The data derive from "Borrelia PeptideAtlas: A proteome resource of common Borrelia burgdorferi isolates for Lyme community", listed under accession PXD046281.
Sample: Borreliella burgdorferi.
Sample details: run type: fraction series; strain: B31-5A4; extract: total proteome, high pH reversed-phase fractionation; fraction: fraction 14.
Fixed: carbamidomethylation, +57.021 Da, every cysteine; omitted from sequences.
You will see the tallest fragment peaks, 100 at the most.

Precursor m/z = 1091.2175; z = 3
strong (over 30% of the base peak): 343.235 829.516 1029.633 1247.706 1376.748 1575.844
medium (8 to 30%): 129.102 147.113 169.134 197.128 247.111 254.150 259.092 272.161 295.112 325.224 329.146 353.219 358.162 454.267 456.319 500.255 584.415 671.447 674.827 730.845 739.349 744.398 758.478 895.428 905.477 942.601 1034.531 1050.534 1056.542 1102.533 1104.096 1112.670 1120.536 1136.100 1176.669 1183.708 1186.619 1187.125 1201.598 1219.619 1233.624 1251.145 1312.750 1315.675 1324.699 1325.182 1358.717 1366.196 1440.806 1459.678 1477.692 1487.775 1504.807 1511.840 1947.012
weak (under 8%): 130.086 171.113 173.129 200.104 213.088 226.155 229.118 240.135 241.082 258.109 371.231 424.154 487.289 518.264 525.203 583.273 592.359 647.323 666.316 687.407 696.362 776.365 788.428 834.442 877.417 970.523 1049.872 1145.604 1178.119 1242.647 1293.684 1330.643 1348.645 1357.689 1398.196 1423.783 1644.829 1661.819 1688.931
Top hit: [Acetyl]-LGTVM[Oxidation]FEM[Oxidation]SGVVEELAQEAM[Oxidation]SLASSKLPVK [99%]
Theoretical neutral mass: 3270.6074 Da; Share of listed intensity explained: 60%; Cleavages seen: 16 of 29; Precursor neutral mass: 3270.631 Da; Residues the ladder does not order: L1-V12, P28-V29
Explained peaks: 343.235 y3, 1029.633 y10, 1247.706 y12, 829.516 y8, 1376.748 y13, 1575.844 y15, 1183.708 y12-CH4SO, 272.161 SLA internal, 1176.669 y11, 758.478 y7, 456.319 y4, 1504.807 y14, 1112.670 y11-CH4SO, 254.150 SLA-H2O internal, 1312.750 y13-CH4SO, 942.601 y9, 1511.840 y15-CH4SO, 325.224 y3-H2O, 147.113 y1, 1136.100 y22-H2O++, 671.447 y6, 197.128 PV internal, 295.112 M[Oxidation]F internal, 584.415 y5, 329.146 AQE internal, 1440.806 y14-CH4SO, 259.092 EE internal, 129.102 y1-H2O, 1487.775 y14-NH3, 247.111 VM[Oxidation] internal, 358.162 VEE internal, 169.134 PV-CO internal, 744.398 y14-NH3++, 1947.012 y18, 130.086 y1-NH3, 1688.931 y16, 371.231 y7-NH3++, 200.104 AQ internal, 258.109 QE internal, 424.154 M[Oxidation]FE internal, 229.118 VE internal, 241.082 EE-H2O internal, 788.428 y15++